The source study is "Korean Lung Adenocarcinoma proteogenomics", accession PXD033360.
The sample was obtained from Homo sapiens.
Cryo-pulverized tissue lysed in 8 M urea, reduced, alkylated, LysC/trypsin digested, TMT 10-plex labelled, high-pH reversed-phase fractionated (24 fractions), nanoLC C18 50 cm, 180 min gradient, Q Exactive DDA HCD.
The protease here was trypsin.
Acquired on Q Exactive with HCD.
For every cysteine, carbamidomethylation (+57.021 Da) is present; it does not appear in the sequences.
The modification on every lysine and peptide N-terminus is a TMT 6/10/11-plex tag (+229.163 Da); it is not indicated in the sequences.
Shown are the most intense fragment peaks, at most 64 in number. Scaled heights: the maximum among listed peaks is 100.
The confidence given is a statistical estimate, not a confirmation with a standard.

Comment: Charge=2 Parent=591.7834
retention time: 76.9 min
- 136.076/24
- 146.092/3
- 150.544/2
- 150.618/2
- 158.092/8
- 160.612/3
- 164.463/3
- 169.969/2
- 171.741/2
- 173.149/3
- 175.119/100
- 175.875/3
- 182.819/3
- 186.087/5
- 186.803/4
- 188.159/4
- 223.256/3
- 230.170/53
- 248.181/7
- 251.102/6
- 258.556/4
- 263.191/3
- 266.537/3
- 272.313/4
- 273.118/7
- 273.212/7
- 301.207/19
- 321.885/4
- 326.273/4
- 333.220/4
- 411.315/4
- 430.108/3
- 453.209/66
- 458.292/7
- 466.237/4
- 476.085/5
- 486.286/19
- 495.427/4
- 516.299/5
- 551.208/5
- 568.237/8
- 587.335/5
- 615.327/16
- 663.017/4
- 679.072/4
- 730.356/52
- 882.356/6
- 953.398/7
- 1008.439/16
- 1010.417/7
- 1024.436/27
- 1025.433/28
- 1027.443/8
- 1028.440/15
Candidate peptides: {"AGQEDYDR": "95%"}
PTMs: only the fixed ones
Calculated monoisotopic mass: 1181.5516 Da
Precursor error: +0.6 ppm
Intensity explained: 68%
Backbone bonds with an ion: 5 of 7
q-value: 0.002
Measured neutral mass: 1181.552 Da
Specificity: one end was not made by the enzyme
Residues whose order the peaks leave open: G2-Q3, Y6-D7
Ion assignments: y1 at 175.119; y3 at 453.209; whole tag at 230.170; b5 at 730.356; immonium Y at 136.076; b3 at 486.286; b1 at 301.207; b7 at 1008.439; b4 at 615.327; y1-NH3 at 158.092; y4 at 568.237; a3 at 458.292; y2-NH3 at 273.118; a1 at 273.212; y7 at 882.356; a4 at 587.335; y4-NH3 at 551.208; internal GQ at 186.087